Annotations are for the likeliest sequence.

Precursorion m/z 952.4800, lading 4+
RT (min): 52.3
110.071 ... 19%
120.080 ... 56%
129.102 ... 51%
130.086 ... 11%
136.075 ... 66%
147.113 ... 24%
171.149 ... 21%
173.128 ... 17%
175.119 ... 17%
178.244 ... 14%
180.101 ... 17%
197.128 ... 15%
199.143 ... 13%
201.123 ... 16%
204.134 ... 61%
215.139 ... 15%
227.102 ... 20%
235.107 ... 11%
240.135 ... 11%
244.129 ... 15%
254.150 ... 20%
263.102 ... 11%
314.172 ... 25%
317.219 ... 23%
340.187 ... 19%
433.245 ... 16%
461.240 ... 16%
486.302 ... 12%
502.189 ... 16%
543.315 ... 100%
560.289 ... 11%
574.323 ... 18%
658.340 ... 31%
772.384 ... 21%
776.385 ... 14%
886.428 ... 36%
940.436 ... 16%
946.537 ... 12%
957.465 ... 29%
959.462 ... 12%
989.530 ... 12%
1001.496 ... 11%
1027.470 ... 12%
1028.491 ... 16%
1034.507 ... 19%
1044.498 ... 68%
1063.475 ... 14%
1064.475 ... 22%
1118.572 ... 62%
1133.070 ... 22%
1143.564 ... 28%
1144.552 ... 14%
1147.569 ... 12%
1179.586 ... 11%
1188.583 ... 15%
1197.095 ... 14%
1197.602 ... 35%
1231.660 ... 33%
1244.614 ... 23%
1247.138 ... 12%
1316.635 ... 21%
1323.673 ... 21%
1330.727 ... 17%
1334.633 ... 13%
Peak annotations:
147.113 → y1
204.134 → y2
317.219 → y3
543.315 → y5
658.340 → y6
772.384 → y7
886.428 → y8
957.465 → y9
1044.498 → y10
1143.564 → y11
1244.614 → y12
199.143 → b2
314.172 → b3
461.240 → b4
574.323 → b5
989.530 → b9
1118.572 → b10
1231.660 → b11
1330.727 → b12
1133.070 → b20++
1197.095 → b21++
129.102 → y1-H2O
130.086 → y1-NH3
940.436 → y9-NH3
1027.470 → y10-NH3
1144.552 → y21-NH3++
1188.583 → b21-NH3++
1323.673 → b24-H2O++
171.149 → a2
433.245 → a4
173.128 → internal TV-CO
201.123 → internal TV
227.102 → internal PE
235.107 → internal DF-CO
244.129 → internal DK
263.102 → internal DF
340.187 → internal PEI
120.080 → immonium F
136.075 → immonium Y
1197.602 → b21++ isotope
Likeliest peptide: VVDFIKESAEIVGDNYDKIEQVATVSANNDPEIGK (99%)
Calculated mass: 3805.8898 Da; Matched intensity: 76%; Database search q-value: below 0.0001; Neutral mass: 3805.891 Da

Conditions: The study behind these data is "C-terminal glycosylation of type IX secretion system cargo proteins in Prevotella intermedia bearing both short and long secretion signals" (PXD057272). Sampled organism(s): Prevotella intermedia ATCC 25611 = DSM 20706. Experimental condition: strain: ATCC 25611; medium: brain-heart infusion and tryptic soy broth with hemin, vitamin K and cysteine; time: 24 h growth. Digested with trypsin. Instrument | Orbitrap Fusion Lumos.